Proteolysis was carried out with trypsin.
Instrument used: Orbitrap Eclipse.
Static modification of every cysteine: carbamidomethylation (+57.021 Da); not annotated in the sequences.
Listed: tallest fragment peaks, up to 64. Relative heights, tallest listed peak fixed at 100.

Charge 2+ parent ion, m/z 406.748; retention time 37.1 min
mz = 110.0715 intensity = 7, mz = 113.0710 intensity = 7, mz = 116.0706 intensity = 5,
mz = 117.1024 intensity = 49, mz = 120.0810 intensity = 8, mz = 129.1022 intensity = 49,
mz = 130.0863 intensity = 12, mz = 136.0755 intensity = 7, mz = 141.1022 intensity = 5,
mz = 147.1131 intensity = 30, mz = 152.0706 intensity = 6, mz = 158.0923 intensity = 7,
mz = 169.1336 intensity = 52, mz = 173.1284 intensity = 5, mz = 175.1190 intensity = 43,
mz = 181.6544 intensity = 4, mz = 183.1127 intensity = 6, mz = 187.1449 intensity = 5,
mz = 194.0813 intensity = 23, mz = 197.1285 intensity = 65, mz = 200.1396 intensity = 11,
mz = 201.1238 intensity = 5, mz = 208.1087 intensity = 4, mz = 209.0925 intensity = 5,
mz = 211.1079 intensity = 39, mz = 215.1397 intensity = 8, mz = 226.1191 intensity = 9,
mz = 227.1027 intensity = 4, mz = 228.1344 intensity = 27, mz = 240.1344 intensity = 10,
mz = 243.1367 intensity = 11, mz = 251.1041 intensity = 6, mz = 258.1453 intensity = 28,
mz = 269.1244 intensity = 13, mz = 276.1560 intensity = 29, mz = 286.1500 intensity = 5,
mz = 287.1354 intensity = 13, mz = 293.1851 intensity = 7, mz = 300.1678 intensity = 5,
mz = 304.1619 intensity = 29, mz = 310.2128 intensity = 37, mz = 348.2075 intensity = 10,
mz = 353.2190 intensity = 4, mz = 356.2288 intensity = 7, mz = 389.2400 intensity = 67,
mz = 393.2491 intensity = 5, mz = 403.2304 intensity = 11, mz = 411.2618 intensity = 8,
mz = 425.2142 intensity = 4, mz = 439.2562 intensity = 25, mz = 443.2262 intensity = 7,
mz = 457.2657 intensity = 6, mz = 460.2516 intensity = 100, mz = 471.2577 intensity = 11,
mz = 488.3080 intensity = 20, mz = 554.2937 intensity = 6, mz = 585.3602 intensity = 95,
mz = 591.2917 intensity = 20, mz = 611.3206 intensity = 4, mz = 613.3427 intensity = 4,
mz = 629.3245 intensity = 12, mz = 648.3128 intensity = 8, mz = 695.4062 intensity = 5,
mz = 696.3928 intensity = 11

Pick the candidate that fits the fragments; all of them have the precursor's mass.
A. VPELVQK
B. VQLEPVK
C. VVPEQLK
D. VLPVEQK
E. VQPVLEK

E
In terms of matched b and y ions, the counts are 3 for A, 4 for B, 1 for C, 2 for D and 7 for E.

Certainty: 0.99
Assigned peaks: 147.11 y1; 276.16 y2; 389.24 y3; 488.31 y4; 585.36 y5; 293.19 y5++; 228.13 b2; 129.10 y1-H2O; 130.09 y1-NH3; 258.15 y2-H2O; 695.41 y6-H2O; 696.39 y6-NH3; 348.21 y6-H2O++; 211.11 b2-NH3; 200.14 a2; 310.21 int PVL; 439.26 int PVLE
Apparently also in the isolation window: KNIDTGMGVER, 3+, precursor 407.21. Ions: 175.12 y1; 304.16 y2; 356.23 b3; 403.23 y3; 460.25 y4; 471.26 b4; 591.29 y5; 629.32 b6; 648.31 y6